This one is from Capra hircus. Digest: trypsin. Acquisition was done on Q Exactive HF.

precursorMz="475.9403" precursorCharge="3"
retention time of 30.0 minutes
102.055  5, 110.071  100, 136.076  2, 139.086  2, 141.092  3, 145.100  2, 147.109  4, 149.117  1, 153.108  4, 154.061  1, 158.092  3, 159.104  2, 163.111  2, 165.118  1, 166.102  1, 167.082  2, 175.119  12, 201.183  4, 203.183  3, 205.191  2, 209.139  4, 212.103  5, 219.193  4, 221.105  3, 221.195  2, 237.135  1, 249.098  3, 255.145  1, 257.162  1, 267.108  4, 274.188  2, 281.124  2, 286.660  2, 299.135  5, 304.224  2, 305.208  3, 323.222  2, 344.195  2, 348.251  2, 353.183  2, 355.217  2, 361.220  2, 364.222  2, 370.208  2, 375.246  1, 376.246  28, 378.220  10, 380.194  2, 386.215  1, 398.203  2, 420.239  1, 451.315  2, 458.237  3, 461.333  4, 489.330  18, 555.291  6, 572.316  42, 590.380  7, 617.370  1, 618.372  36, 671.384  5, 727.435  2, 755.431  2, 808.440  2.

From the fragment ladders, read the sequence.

The neutral mass is 1424.799 Da for the 3+ precursor at m/z 475.9403.

y fragments, read from the C-terminus, starting with one water and one proton (19.018):
y1 175.119: +156.101 = R
y2 274.188: +99.069 = V
y3 361.220: +87.032 = S
y5 572.316: +211.096 = a gap that could be N + P
y6 671.384: +99.068 = V
y7 808.440: +137.056 = H
MH+ exceeds the last y ion by 617.37, corresponding to residues left unassigned

b-ion ladder, read starting at the N-terminus, from a single proton (1.007):
b1 376.246: +375.239 = A with the terminal +304.21
b2 489.330: +113.084 = L/I
b3 618.372: +129.042 = E
b4 755.431: +137.059 = H

What the steps support is [iTRAQ8plex]-ALEHV[211.096]SVR; they leave the rest open. I and L are not distinguished.

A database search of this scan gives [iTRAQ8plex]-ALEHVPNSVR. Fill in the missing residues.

PN weighs 211.096, for the gap of 211.096.
Peptide mass: 1424.804 Da (calculated).

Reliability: 99%
Labelled peaks:
110.071  H immonium
572.316  y5
618.372  b3
376.246  b1
489.330  b2
175.119  y1
378.220  b4 2+
590.380  a3
555.291  y5-NH3
102.055  E immonium
671.384  y6
299.135  internal PNS
212.103  internal PN
209.139  internal HV-CO
267.108  internal EH
461.333  a2
458.237  y4-NH3
249.098  internal EH-H2O
158.092  y1-NH3
281.124  internal PNS-H2O
380.194  internal LEH
286.660  y5 2+
755.431  b4
808.440  y7
361.220  y3
348.251  a1
398.203  internal VPNS
344.195  y3-NH3
274.188  y2
727.435  a4
237.135  internal HV
257.162  y2-NH3